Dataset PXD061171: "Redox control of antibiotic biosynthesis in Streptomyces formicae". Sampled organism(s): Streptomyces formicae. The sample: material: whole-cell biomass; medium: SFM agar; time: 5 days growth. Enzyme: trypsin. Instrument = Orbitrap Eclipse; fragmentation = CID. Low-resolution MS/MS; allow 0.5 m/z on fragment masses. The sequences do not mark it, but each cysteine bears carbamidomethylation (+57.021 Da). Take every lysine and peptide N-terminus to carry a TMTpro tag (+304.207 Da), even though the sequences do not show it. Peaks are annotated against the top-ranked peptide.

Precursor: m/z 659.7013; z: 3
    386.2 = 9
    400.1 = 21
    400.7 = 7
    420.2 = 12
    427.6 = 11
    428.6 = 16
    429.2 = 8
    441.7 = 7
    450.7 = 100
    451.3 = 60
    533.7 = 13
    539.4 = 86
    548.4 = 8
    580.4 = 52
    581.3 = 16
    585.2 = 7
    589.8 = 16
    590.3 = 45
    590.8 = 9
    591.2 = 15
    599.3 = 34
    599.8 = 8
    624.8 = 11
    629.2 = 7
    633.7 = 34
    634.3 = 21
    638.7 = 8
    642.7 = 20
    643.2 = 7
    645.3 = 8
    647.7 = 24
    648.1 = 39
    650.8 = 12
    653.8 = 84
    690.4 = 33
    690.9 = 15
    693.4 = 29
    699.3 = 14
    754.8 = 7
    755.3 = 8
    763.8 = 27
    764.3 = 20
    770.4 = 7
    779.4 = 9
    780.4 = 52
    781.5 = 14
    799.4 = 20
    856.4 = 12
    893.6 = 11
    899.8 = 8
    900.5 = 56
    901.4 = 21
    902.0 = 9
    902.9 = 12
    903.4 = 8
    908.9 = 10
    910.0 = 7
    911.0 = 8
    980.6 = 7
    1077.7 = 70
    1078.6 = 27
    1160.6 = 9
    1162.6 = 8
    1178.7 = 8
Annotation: 451.3 (y1), 580.4 (y2), 693.4 (y3), 780.4 (y4), 893.6 (y5), 980.6 (y6), 1077.7 (y7), 539.4 (y7++), 1178.7 (y8), 589.8 (y8++), 779.4 (y12++), 420.2 (b1), 799.4 (b5), 400.1 (b5++), 900.5 (b6), 450.7 (b6++), 599.3 (b9++), 642.7 (b10++), 699.3 (b11++), 763.8 (b12++), 1160.6 (y8-H2O), 770.4 (y12-H2O++), 645.3 (b4-NH3), 441.7 (b6-H2O++), 533.7 (b8-H2O++), 690.4 (b11-H2O++), 754.8 (b12-H2O++), 653.8 (p-H2O+++), 581.3 (y2 M+1), 781.5 (y4 M+1), 901.4 (b6 M+1), 1078.6 (y7 M+1)
Putative peptide: DGNAHTPSLSLEK, probability 99%
Formula: C73[13C]14H143N19[15N]4O28 | Error: -0.2 ppm | Explained intensity: 69% | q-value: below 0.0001 | Taxon: Streptomyces formicae